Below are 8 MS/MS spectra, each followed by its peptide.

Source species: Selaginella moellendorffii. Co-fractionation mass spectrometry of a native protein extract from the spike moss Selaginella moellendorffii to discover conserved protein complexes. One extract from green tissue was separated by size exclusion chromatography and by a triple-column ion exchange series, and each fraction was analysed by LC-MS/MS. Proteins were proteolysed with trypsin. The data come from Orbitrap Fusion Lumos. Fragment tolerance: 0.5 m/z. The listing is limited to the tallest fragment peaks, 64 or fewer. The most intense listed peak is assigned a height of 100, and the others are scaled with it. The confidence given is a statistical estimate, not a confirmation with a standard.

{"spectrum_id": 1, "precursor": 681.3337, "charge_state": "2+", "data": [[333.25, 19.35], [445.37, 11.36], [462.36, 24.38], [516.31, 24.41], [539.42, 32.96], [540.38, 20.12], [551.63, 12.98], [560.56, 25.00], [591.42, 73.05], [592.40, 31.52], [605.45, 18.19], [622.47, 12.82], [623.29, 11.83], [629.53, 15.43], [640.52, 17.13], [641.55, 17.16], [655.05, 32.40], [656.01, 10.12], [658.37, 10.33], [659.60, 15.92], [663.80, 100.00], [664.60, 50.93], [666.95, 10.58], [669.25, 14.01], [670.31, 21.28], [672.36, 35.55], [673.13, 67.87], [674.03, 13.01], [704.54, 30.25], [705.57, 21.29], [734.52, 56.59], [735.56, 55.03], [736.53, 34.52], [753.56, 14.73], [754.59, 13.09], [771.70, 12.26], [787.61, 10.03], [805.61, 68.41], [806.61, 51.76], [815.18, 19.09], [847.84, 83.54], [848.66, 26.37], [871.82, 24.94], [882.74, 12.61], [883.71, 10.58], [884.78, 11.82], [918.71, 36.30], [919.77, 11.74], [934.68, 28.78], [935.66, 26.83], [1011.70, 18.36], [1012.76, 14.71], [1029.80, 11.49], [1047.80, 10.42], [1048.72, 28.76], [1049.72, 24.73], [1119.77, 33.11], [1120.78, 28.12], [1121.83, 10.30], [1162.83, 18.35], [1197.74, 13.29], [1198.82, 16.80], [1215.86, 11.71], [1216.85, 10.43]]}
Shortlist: {"ELANETIEEWK": "99%"}
Precursor neutral mass: 1360.653 Da
Residues whose order the peaks leave open: E1-L2, W10-K11
Assignments: [(333.25, "y2 +WK"), (462.36, "y3 +E"), (591.42, "y4 +E"), (704.54, "y5 +I"), (805.61, "y6 +T"), (934.68, "y7 +E"), (1048.72, "y8 +N"), (1119.77, "y9 +A"), (560.56, "y9(2+)"), (658.37, "b6"), (771.70, "b7 +I"), (1029.80, "b9 +EE"), (445.37, "y3-NH3"), (787.61, "y6-H2O"), (539.42, "b5-H2O"), (640.52, "b6-H2O"), (641.55, "b6-NH3"), (753.56, "b7-H2O"), (1011.70, "b9-H2O"), (1197.74, "b10-H2O"), (1215.86, "b10 or y10-NH3"), (672.36, "precursor-H2O(2+)"), (592.40, "y4 isotope"), (1012.76, "b9-H2O isotope"), (1120.78, "y9 isotope")]

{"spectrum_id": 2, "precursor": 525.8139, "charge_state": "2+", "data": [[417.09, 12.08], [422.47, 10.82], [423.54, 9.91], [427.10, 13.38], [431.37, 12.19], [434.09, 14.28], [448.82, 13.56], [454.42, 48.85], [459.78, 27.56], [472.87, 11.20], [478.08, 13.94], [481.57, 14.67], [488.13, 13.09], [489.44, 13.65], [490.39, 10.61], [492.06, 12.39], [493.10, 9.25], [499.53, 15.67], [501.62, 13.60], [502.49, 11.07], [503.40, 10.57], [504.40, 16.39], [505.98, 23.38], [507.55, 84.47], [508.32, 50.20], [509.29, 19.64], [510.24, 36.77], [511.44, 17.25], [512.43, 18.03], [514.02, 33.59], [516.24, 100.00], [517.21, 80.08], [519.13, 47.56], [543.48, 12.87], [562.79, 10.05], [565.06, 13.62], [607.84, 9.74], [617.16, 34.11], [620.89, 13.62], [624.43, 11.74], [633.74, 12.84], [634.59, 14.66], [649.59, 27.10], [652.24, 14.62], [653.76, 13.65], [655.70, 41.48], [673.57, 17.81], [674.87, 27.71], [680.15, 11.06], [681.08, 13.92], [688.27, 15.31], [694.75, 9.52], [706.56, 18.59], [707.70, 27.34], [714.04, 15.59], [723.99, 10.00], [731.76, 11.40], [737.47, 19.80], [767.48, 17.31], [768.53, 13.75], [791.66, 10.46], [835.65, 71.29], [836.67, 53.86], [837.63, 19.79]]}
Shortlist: {"SKEYVLALK": "90%"}
Precursor neutral mass: 1049.613 Da
Residues whose order the peaks leave open: S1-K2, V5-A7, L8-K9
Assignments: [(543.48, "y5"), (706.56, "y6 +Y"), (835.65, "y7 +E"), (791.66, "b7")]

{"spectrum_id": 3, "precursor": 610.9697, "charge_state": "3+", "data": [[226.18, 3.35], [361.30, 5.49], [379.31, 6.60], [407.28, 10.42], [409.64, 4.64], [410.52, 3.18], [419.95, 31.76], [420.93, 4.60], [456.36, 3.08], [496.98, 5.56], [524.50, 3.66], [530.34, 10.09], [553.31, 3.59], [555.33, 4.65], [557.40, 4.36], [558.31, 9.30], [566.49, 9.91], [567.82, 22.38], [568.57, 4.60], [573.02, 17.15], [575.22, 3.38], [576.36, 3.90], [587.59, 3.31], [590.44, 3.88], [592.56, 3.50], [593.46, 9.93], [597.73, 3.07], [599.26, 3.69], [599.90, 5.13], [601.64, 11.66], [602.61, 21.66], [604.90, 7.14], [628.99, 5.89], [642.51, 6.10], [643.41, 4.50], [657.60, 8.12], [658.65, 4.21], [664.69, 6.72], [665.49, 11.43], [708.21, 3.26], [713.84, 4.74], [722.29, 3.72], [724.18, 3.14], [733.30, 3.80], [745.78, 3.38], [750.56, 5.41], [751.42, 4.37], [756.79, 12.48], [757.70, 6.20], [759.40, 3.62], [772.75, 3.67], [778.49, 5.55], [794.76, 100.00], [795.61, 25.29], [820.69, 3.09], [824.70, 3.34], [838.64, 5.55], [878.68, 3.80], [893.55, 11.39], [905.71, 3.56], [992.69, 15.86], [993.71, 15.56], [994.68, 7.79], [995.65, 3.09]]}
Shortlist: {"DKPYAFGVDPVWHGSR": "99%"}
Precursor neutral mass: 1829.887 Da
Residues whose order the peaks leave open: P3-A5, G7-W12, G14-R16
Assignments: [(456.36, "y4"), (555.33, "y10(2+)"), (628.99, "y11(2+) +F"), (794.76, "y14(2+) +PYA"), (530.34, "y14(3+)"), (573.02, "y15(3+) +K"), (575.22, "b5"), (722.29, "b6 +F"), (756.79, "b13(2+)"), (558.31, "b5-NH3"), (419.95, "y7(2+) or y11(3+)")]

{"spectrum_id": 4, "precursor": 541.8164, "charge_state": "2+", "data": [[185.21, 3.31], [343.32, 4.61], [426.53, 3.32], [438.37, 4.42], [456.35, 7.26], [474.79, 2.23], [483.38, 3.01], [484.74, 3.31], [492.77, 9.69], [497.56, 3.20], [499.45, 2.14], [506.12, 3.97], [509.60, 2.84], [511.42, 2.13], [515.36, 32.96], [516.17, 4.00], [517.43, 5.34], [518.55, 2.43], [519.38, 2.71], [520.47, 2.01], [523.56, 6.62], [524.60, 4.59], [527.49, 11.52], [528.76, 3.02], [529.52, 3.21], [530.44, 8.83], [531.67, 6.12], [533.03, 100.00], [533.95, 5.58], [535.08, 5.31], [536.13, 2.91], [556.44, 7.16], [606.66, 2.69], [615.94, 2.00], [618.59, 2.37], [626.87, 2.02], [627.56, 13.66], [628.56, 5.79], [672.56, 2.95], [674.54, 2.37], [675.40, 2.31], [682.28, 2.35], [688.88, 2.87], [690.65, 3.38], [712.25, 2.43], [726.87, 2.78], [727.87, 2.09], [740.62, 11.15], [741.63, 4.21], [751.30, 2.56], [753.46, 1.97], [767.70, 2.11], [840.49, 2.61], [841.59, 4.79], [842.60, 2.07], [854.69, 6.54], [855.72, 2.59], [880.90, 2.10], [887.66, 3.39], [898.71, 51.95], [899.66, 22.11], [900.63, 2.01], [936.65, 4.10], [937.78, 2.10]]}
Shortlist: {"ALGTLAYFVK": "99%"}
Precursor neutral mass: 1081.618 Da
Residues whose order the peaks leave open: A1-L2, F8-V9
Assignments: [(556.44, "y4"), (627.56, "y5 +A"), (740.62, "y6 +L"), (841.59, "y7 +T"), (898.71, "y8 +G"), (185.21, "b2 +AL"), (343.32, "b4 +GT"), (456.35, "b5 +L"), (527.49, "b6 +A"), (690.65, "b7 +Y"), (936.65, "b9 +FV"), (438.37, "b5-H2O"), (672.56, "b7-H2O"), (499.45, "a6"), (533.03, "precursor-H2O(2+)"), (628.56, "y5 isotope"), (741.63, "y6 isotope"), (842.60, "y7 isotope"), (899.66, "y8 isotope"), (937.78, "b9 isotope")]

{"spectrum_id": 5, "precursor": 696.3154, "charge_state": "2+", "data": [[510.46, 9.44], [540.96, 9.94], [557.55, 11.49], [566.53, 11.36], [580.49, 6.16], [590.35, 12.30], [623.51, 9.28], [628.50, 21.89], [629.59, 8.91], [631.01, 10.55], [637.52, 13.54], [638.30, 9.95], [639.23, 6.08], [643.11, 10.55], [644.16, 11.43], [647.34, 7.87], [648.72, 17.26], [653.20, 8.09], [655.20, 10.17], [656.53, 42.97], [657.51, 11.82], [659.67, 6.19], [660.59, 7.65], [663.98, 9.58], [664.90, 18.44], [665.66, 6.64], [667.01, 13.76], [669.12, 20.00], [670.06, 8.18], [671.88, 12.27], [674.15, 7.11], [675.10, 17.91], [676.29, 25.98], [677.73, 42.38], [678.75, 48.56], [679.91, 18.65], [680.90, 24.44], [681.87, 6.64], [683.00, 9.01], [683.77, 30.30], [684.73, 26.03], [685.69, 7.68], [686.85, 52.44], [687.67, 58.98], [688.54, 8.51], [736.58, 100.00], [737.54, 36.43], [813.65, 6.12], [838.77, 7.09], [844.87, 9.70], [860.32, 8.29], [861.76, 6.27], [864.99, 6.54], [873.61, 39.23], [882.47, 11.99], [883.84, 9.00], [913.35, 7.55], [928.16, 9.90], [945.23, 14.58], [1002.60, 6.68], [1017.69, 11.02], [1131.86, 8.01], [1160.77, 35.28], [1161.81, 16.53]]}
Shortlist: {"FLEEHPEYDGR": "99%"}
Precursor neutral mass: 1390.616 Da
Residues whose order the peaks leave open: F1-L2, P6-E7, Y8-D9, G10-R11
Assignments: [(510.46, "y4"), (736.58, "y6 +PE"), (873.61, "y7 +H"), (1002.60, "y8 +E"), (566.53, "y9(2+) +E"), (656.53, "b5"), (882.47, "b7 +PE"), (1160.77, "b9 +YD"), (687.67, "precursor-H2O(2+)"), (657.51, "b5 isotope"), (737.54, "y6 isotope"), (1161.81, "b9 isotope")]

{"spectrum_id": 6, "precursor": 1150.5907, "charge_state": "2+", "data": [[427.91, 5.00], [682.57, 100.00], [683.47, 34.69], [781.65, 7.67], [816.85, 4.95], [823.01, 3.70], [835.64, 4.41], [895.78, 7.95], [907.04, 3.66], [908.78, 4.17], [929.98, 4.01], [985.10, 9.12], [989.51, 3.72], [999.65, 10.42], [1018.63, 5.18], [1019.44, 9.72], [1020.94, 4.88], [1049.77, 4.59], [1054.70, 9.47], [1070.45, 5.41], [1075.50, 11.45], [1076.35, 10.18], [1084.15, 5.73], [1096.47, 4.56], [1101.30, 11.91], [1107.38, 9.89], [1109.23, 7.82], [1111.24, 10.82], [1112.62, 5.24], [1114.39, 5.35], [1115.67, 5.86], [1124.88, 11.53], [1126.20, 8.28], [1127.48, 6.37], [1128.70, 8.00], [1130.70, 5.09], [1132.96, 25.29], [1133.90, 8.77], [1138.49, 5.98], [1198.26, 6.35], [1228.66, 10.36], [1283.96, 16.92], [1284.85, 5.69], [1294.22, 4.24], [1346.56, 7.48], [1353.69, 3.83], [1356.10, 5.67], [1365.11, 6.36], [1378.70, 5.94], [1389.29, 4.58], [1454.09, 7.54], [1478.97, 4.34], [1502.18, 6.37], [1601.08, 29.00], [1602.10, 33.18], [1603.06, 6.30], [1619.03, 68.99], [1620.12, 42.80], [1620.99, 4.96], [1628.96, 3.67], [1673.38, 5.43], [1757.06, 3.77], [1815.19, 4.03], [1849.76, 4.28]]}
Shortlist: {"GTSGLASEGSGIGATSDAVPPSLLR": "90%"}
Precursor neutral mass: 2299.167 Da
Residues whose order the peaks leave open: G1-I12, G13-T15, S16-A18, P20-R25
Assignments: [(682.57, "y6"), (781.65, "y7 +V"), (1054.70, "y10 +SDA"), (1283.96, "y13 +GAT"), (1619.03, "b19"), (835.64, "y8-NH3"), (1019.44, "y22-H2O(2+)"), (1228.66, "b15-H2O"), (999.65, "b12-H2O or y21(2+)"), (683.47, "y6 isotope"), (1284.85, "y13 isotope"), (1620.12, "b19 isotope")]

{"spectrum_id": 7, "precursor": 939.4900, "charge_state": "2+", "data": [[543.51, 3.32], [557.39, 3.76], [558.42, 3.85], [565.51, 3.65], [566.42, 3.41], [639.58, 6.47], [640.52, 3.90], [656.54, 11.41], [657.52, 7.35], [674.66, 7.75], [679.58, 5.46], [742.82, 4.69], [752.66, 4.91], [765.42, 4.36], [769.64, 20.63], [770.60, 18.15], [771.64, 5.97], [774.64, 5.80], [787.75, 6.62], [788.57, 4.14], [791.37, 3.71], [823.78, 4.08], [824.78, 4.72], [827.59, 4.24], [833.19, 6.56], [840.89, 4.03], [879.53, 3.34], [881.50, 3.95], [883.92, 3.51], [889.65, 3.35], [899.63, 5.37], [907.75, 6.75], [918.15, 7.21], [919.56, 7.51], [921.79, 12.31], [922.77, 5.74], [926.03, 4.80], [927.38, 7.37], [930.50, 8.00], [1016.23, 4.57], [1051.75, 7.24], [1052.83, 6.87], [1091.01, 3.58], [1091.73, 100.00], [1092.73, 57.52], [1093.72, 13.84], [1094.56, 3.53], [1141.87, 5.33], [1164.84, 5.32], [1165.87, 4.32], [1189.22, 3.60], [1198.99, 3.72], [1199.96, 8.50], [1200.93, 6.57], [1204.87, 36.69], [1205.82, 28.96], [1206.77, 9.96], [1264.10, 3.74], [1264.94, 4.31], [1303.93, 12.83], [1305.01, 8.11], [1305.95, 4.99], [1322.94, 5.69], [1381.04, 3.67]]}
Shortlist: {"LTVNFVLPSEVAM[Oxidation]NAEK": "90%"}
Precursor neutral mass: 1876.965 Da
Residues whose order the peaks leave open: L1-F5, P8-S9, E10-V11, A12-K17
Assignments: [(679.58, "y6"), (907.75, "y8 +EV"), (1091.73, "y10 +PS"), (1204.87, "y11 +L"), (1303.93, "y12 +V"), (674.66, "b6"), (787.75, "b7 +L"), (1199.96, "b11"), (889.65, "y8-H2O"), (656.54, "b6-H2O"), (769.64, "b7-H2O"), (788.57, "b7 isotope"), (1092.73, "y10 isotope"), (1200.93, "b11 isotope"), (1205.82, "y11 isotope"), (1305.01, "y12 isotope")]

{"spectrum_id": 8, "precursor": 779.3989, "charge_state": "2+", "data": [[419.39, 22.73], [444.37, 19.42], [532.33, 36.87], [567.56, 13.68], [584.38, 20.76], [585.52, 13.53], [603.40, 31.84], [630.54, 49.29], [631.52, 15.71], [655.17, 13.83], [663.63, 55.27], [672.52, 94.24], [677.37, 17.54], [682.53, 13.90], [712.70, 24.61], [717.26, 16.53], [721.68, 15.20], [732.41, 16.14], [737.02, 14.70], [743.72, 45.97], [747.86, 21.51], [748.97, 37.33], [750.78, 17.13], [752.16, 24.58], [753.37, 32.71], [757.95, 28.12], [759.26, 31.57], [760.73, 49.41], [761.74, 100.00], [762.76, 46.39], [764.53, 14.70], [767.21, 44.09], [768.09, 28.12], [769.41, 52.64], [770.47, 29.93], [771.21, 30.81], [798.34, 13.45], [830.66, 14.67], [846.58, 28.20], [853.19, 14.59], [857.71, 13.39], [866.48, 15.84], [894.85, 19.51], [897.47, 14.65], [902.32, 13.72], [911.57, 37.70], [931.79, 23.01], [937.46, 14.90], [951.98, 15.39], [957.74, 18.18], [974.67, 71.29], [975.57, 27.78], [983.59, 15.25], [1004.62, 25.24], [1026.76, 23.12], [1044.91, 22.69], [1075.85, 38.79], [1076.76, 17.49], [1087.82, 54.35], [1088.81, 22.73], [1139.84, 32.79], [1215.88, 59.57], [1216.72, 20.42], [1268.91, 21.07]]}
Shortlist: {"TLQQLQNEALEDR": "99%"}
Precursor neutral mass: 1556.783 Da
Residues whose order the peaks leave open: T1-L2, D12-R13
Assignments: [(419.39, "y3 +EDR"), (532.33, "y4 +L"), (603.40, "y5 +A"), (732.41, "y6 +E"), (846.58, "y7 +N"), (974.67, "y8 +Q"), (1087.82, "y9 +L"), (1215.88, "y10 +Q"), (672.52, "y11(2+) +Q"), (584.38, "b5"), (712.70, "b6 +Q"), (1026.76, "b9 +NEA"), (1139.84, "b10 +L"), (1268.91, "b11 +E"), (567.56, "b5-NH3"), (975.57, "y8 isotope"), (1088.81, "y9 isotope"), (1216.72, "y10 isotope")]